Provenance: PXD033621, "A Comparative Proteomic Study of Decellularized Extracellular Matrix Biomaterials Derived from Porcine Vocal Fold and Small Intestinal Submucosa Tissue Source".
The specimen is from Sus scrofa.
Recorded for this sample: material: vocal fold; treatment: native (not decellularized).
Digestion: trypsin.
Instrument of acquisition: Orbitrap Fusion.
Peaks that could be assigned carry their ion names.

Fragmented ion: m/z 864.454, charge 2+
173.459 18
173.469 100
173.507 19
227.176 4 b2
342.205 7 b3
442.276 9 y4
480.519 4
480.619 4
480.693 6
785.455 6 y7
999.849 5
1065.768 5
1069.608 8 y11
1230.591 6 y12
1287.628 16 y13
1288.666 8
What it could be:
1. ILDVGC[Carboxymethyl]GGGLLTEPLGR, high
Mods: carboxymethylation on C6
Monoisotopic mass: 1726.8924 Da
Cleavages seen: 7 of 16
Neutral mass: 1726.893 Da
Order not fixed by the main ion series: G7-L10, L11-E13, P14-R17